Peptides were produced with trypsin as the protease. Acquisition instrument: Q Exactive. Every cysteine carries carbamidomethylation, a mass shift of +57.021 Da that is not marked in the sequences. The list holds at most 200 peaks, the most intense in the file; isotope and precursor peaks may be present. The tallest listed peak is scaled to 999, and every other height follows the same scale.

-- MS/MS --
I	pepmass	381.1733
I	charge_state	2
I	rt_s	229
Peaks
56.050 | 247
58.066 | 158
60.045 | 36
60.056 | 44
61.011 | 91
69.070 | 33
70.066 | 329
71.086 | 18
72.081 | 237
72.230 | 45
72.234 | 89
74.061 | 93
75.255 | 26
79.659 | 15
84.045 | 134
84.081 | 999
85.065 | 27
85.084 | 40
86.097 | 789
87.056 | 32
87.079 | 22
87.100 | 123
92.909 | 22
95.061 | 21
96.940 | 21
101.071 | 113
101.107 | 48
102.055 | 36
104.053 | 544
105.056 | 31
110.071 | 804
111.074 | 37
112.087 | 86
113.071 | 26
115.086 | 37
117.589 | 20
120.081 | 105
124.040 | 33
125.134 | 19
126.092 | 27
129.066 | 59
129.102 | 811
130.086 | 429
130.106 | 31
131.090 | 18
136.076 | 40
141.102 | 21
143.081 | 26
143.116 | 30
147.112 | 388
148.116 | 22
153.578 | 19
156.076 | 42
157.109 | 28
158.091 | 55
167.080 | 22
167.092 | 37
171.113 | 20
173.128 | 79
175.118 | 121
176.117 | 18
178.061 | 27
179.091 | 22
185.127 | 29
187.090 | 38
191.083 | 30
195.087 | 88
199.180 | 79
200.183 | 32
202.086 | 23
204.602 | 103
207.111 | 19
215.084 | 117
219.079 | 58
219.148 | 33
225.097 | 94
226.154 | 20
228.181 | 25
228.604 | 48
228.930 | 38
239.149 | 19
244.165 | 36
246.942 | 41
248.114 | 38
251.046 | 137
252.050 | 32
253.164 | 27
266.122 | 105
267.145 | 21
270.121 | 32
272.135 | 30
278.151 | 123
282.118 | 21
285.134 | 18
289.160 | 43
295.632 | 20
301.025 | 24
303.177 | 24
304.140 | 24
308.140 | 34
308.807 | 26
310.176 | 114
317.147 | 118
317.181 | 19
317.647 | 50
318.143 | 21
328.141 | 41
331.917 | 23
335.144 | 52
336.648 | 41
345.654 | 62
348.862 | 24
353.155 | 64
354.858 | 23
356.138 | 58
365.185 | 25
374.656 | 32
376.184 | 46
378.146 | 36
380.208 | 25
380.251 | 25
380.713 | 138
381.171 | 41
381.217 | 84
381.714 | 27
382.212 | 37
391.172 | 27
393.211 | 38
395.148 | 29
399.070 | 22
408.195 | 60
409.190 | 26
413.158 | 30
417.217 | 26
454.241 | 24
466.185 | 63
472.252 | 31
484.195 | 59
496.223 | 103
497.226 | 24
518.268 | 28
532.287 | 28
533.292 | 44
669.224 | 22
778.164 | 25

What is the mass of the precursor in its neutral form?
760.332 Da. Working: subtract the proton mass 1.00728 from the m/z, then multiply by 2.

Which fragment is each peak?
y1 = 147.112, y2 = 278.151, y3 = 409.190, y4 = 496.223, y5(2+) = 317.147, y6(2+) = 345.654, b2 = 129.066, b3 = 266.122, b4 = 353.155, b5 = 484.195, y1-H2O = 129.102, y1-NH3 = 130.086, y5-H2O(2+) = 308.140, y6-H2O(2+) = 336.648, b3-H2O = 248.114, b4-H2O = 335.144, b5-H2O = 466.185, a2 = 101.071, parent(2+) = 381.171, internal GHS = 282.118, internal HSM = 356.138, internal GHSM = 413.158, S immonium = 60.045, K-NH3 immonium = 84.081, K immonium = 101.107, M immonium = 104.053, H immonium = 110.071, K-NH3 immonium isotope = 85.084, M immonium isotope = 105.056, H immonium isotope = 111.074, y1-H2O isotope = 130.106, y1-NH3 isotope = 131.090, y1 isotope = 148.116, y5(2+) isotope = 317.647, y4 isotope = 497.226

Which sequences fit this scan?
AGHSMMK
How sure: high
Alternative assignments: none